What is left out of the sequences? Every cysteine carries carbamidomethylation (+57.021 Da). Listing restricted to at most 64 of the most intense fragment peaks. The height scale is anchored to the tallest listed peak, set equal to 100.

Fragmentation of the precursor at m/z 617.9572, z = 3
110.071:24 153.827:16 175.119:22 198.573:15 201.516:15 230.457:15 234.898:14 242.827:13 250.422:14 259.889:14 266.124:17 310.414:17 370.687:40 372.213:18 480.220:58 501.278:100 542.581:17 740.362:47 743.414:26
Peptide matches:
1. HQDVPSQDDSK(+114.04)PTQR - 90%
Modifications: a diglycine remnant of ubiquitin on K11
Chemical formula: C74H118N26O30
Calculated monoisotopic mass: 1850.8507 Da
Precursor mass error: -0.5 ppm
Backbone bonds with an ion: 5 of 14
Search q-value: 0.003
Protein: L-aminoadipate-semialdehyde dehydrogenase-phosphopantetheinyl transferase (AASDHPPT, Q9NRN7)
Taxon: Homo sapiens
Observed mass: 1850.850 Da
Order not fixed by the main ion series: H1-Q2, D3-V4, P5-S10, P12-Q14
Peaks accounted for: y1+ (175.12); y4+ (501.28); y5+ (743.41); y5++ (372.21); b2+ (266.12); b4+ (480.22); H immonium (110.07)

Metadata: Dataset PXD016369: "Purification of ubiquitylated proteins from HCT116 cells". Sampled organism(s): Homo sapiens. Recorded for this sample: strain: HCT116; material: cells; health: colon carcinoma; treatment: untreated; dose: 0 M; time: 0 min; extract: di-Gly peptide enrichment of TUBE-captured ubiquitylated proteins. The proteins underwent trypsin digestion. Acquisition was done on Q Exactive.